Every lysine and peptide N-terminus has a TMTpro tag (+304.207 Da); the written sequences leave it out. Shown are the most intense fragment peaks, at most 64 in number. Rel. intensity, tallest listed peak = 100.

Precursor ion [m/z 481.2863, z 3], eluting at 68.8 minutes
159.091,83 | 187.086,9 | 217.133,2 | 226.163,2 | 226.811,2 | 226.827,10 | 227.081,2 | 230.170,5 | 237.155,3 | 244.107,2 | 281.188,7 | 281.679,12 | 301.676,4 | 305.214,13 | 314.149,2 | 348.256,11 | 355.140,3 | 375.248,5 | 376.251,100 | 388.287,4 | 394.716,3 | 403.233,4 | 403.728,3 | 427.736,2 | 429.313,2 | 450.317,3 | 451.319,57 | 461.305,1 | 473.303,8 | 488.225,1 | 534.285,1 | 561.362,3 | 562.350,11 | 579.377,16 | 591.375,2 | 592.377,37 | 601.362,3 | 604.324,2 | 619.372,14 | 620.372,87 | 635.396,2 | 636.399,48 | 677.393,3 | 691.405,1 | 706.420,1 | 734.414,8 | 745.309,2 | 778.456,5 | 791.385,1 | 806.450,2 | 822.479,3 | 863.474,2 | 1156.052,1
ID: APFWGQK - near certain, 99%
Mods: only the fixed ones
Molecular formula: C57[13C]14H106N12[15N]4O15
Calculated monoisotopic mass: 1440.8375 Da
Precursor error: -0.3 ppm
Backbone bonds with an ion: 6 of 6
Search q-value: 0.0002
Organism: Bdellovibrio bacteriovorus
Precursor neutral mass: 1440.837 Da
Ions assigned: 159.091 imm W, 226.163 y1(2+), 244.107 internal WG, 281.679 y2-NH3(2+), 305.214 tag ion, 348.256 a1, 376.251 b1, 403.233 y4-NH3(2+), 451.319 y1, 473.303 b2, 488.225 internal PFWG, 562.350 y2-NH3, 579.377 y2, 592.377 a3, 619.372 y3-NH3, 620.372 b3, 636.399 y3, 778.456 a4, 806.450 b4, 822.479 y4, 863.474 b5

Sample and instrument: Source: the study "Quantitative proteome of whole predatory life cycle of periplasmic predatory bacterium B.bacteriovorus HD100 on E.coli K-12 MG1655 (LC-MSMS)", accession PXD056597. Species of origin: Bdellovibrio bacteriovorus HD100. Sample conditions: strain: HD100 and K-12 MG1655; material: cell pellet; genotype: wild type; medium: Ca/HEPES buffer. Digestion protease: trypsin. What were the spectra measured on? Orbitrap Fusion Lumos.